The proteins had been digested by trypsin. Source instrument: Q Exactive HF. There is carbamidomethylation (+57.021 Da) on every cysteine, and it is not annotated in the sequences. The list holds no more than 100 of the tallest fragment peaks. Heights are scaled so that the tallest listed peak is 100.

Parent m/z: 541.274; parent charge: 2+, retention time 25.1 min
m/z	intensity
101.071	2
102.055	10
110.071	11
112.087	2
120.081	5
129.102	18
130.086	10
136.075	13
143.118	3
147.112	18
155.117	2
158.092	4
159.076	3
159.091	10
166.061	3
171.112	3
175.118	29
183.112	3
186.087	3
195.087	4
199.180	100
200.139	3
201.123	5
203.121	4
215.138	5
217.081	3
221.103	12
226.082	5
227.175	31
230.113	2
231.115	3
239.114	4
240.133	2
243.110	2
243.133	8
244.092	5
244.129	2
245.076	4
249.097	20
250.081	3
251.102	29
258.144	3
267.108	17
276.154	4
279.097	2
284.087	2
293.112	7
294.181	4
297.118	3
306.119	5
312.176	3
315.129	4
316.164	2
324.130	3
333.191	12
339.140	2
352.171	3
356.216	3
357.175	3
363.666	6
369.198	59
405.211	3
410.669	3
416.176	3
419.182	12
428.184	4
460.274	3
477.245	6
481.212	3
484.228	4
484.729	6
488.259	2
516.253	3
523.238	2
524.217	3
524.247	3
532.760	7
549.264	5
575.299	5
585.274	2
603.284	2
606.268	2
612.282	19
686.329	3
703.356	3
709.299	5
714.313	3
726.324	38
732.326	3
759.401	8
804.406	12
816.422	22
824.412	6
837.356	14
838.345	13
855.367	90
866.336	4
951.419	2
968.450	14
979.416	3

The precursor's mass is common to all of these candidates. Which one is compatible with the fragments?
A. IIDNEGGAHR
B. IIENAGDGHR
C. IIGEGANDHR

The answer is B.

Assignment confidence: confident, 99%
Fragment assignments:
m/z 199.18: a2
m/z 855.37: y8
m/z 369.20: y3
m/z 726.32: y7
m/z 227.18: b2
m/z 175.12: y1
m/z 612.28: y6
m/z 837.36: y8-H2O
m/z 968.45: y9
m/z 838.35: y8-NH3
m/z 419.18: y8-H2O++
m/z 110.07: immonium H
m/z 102.06: immonium E
m/z 243.13: IE internal
m/z 532.76: precursor-NH3++
m/z 484.73: y9++
m/z 363.67: y7++
m/z 215.14: IE-CO internal
m/z 709.30: y7-NH3
m/z 244.09: EN internal
m/z 226.08: EN-H2O internal
m/z 484.23: y4
m/z 428.18: y8++
m/z 195.09: GH internal
m/z 158.09: y1-NH3
m/z 315.13: ENA internal
m/z 356.22: b3
m/z 312.18: y2
m/z 297.12: ENA-H2O internal
m/z 352.17: y3-NH3
m/z 186.09: NA internal
m/z 524.22: y5-NH3
m/z 357.18: IEN internal
m/z 112.09: immonium R-NH3
m/z 951.42: y9-NH3
m/z 523.24: y5-H2O
m/z 243.11: NAG internal